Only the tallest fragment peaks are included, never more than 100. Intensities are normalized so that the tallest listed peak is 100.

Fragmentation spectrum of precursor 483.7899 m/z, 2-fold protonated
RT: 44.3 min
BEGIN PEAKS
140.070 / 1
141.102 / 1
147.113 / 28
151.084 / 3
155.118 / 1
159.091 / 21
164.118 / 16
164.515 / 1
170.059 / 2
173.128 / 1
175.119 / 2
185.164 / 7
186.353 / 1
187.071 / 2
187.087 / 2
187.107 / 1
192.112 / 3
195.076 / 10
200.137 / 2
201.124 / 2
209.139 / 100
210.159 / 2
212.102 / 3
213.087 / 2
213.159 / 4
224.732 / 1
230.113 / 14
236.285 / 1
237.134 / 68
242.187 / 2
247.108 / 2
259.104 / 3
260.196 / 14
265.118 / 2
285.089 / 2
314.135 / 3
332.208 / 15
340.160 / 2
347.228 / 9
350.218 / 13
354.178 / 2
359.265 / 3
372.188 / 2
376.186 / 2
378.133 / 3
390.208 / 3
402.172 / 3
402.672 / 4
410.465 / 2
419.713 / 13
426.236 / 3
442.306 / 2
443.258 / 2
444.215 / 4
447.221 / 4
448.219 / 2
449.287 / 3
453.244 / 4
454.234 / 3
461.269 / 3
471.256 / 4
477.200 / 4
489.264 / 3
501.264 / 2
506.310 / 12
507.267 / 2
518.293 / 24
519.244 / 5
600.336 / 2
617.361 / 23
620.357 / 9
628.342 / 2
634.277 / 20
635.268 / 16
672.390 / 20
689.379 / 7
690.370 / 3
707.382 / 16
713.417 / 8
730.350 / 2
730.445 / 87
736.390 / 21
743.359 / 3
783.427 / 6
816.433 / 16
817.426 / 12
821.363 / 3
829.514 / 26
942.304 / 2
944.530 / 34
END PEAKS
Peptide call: HVIVGNSLK
P(correct): 99%
Other contenders: nothing close
Formula: C43H75N13O12 | Calculated monoisotopic mass: 965.5658 Da | Precursor error: -0.6 ppm | Matched intensity: 59% | Backbone bonds with an ion: 8 of 8 | Source protein: Molybdopterin oxidoreductase (B9G79_10815, A0A1Z3N9B4) | Protein's organism: Bdellovibrio bacteriovorus | Order taken from the database: none
Assignments: y(1) = 147.11, int. SL-CO = 173.13, int. VI-CO = 185.16, int. SL = 201.12, a(2) = 209.14, int. VI = 213.16, b(2) = 237.13, y(2)-H2O = 242.19, int. GNS = 259.10, y(2) = 260.20, b(3)-H2O = 332.21, y(3) = 347.23, b(3) = 350.22, int. GNSL = 372.19, y(4)-H2O = 443.26, b(4) = 449.29, y(4) = 461.27, y(5)-NH3 = 501.26, b(5) = 506.31, y(5) = 518.29, y(6)-NH3 = 600.34, y(6) = 617.36, b(6) = 620.36, b(7) = 707.38, y(7)-NH3 = 713.42, y(7) = 730.45, y(8) = 829.51

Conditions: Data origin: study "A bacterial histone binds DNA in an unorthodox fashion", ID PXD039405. Sample conditions: organism: Bdellovibrio bacteriovorus; material: cells; extract: whole cell extract; method: Q Exactive, HCD, 120 min gradient. Proteins were proteolysed with trypsin. Fragment ions were generated by HCD.